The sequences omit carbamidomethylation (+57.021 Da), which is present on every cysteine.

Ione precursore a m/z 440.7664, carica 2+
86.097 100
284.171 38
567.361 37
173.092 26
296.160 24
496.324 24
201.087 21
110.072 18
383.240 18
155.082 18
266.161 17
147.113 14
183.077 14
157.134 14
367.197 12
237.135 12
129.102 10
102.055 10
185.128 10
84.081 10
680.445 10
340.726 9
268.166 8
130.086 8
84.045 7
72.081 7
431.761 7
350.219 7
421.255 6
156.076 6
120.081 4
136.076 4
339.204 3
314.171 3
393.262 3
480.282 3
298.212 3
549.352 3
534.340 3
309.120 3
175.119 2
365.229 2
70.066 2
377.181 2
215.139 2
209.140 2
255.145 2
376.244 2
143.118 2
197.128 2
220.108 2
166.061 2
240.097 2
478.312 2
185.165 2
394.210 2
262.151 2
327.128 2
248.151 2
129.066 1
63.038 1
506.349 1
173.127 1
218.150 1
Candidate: EALALVHK [99%]
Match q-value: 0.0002
Protein: Putative RagB/SusD domain protein (PBR_0605, D8DZJ9)
Observed mass: 879.518 Da
What each peak is: {"y1": 147.11, "y2": 284.17, "y3": 383.24, "y4": 496.32, "y5": 567.36, "y6": 680.45, "y6++": 340.73, "y7++": 376.24, "b2": 201.09, "b3": 314.17, "y1-H2O": 129.10, "y1-NH3": 130.09, "y2-H2O": 266.16, "y3-H2O": 365.23, "y4-H2O": 478.31, "b2-H2O": 183.08, "b3-H2O": 296.16, "b4-H2O": 367.20, "b5-H2O": 480.28, "a1": 102.06, "a2": 173.09, "parent-H2O++": 431.76, "int. AL-CO": 157.13, "int. AL": 185.13, "int. VH-CO": 209.14, "int. VH": 237.14, "int. LAL": 298.21, "int. LVH": 350.22, "int. ALVH": 421.26, "imm(V)": 72.08, "imm(E-H2O)": 84.05, "imm(K-NH3)": 84.08, "imm(L/I)": 86.10, "imm(H)": 110.07}

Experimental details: Species sampled: Segatella baroniae B14. The sample: strain: B14; material: cells; medium: M2-B. enzyme=trypsin. Fragmentation was carried out by HCD, with Q Exactive HF as the instrument.